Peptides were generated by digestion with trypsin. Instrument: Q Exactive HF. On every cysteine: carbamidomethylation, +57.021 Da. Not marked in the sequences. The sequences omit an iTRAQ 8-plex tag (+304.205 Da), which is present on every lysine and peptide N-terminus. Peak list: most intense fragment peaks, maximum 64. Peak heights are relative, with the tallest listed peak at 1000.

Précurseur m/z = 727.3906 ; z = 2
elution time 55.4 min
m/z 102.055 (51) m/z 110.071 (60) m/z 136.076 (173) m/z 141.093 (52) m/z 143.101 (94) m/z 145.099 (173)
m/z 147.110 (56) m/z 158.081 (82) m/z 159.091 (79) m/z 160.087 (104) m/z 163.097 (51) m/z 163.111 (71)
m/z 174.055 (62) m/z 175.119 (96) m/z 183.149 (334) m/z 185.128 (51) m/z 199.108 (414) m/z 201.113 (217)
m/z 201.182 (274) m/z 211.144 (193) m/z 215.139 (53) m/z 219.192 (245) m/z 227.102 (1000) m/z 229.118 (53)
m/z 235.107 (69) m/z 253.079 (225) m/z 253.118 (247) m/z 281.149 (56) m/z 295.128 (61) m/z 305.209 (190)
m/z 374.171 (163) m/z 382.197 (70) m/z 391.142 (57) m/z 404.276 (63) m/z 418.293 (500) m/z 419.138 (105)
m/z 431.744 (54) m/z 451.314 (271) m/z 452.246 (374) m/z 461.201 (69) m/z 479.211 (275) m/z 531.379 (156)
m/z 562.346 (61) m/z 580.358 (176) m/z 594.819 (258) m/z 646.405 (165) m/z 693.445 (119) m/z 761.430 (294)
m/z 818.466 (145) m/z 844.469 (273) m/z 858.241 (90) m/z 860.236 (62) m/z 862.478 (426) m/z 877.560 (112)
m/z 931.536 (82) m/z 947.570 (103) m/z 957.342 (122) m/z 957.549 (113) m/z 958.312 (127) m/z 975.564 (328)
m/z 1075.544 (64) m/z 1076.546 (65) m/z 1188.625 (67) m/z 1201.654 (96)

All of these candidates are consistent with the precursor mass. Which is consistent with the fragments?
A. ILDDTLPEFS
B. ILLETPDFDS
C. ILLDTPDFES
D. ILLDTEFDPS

Chosen: A (ILDDTLPEFS).

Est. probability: 99%
Fragment matches: 253.118 (y(2)), 479.211 (y(4)), 418.293 (b(1)), 531.379 (b(2)), 646.405 (b(3)), 761.430 (b(4)), 862.478 (b(5)), 975.564 (b(6)), 1201.654 (b(8)), 235.107 (y(2)-H2O), 461.201 (y(4)-H2O), 844.469 (b(5)-H2O), 957.549 (b(6)-H2O), 947.570 (a(6)), 374.171 (internal-PEF), 102.055 (imm(E)), 305.209 (tag ion)